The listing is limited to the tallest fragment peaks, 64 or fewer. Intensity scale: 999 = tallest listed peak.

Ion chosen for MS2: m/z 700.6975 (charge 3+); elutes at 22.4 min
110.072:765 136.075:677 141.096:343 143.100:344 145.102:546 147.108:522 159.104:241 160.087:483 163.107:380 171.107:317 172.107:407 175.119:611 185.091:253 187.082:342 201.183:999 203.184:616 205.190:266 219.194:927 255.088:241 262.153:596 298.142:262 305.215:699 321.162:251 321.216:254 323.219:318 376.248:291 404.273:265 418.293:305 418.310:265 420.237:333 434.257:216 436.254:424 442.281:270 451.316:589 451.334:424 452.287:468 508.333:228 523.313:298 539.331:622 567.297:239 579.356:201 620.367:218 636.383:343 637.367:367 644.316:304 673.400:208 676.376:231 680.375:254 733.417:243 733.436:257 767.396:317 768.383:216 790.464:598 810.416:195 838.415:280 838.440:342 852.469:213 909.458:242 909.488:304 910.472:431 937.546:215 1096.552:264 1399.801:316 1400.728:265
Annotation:
175.119,y1
442.281,y4
539.331,y5
636.383,y6
733.436,y7
790.464,y8
452.287,b1
523.313,b2
767.396,b4
838.415,b5
909.458,b6
305.215,whole tag
Putative IDs:
1) [iTRAQ8plex]-FAEDAALSSNGPPPPAVR: very likely, 90%
Chemical formula: C86[13C]7H146N25[15N]O29
Precursor mass error: -11.8 ppm
Cleavages seen: 11 of 17
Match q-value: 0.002
Neutral mass: 2099.071 Da
Stretches of unproven order: E3-D4, L7-N10, P15-V17

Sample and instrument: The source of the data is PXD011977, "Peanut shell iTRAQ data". The sample comes from Arachis hypogaea. The sample: run type: fraction series; material: shell; extract: high-pH reversed-phase peptide fraction; itraq channels: mixed treatment conditions. Proteins were subjected to digestion with trypsin. MS instrument: TripleTOF 5600.